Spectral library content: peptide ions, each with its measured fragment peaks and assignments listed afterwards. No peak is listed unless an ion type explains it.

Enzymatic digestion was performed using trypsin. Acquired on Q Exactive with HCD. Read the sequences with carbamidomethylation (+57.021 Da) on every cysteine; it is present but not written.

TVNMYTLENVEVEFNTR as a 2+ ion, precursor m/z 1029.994
173.128 41 a2
175.119 16 y1
183.113 5 b2-18
201.123 36 b2
214.118 9 internal VN
215.139 6 internal TL
218.096 16 internal NM-28
229.118 5 internal VE
244.092 5 internal EN
246.090 22 internal NM
265.118 8 internal YT
276.167 9 y2
295.111 5 internal MY
297.156 7 b3-18
315.166 100 b3
343.161 5 internal ENV
345.159 5 internal VNM
373.184 5 y3-17
390.209 14 y3
409.153 19 internal NMY
418.211 8 a4
428.196 5 b4-18
446.206 15 b4
537.278 34 y4
591.259 6 b5-18
666.319 37 y5
692.307 6 b6-18
765.388 28 y6
876.421 6 y7-18
894.430 53 y7
993.498 23 y8
1090.508 10 y9-17
1107.542 56 y9
1218.572 11 y10-18
1219.564 13 y10-17
1236.585 72 y10
1349.669 51 y11
1432.705 8 y12-18
1433.694 9 y12-17
1450.717 92 y12
1595.766 7 y13-18
1613.780 52 y13
1744.826 14 y14
1858.867 7 y15
Posterior probability: 0.99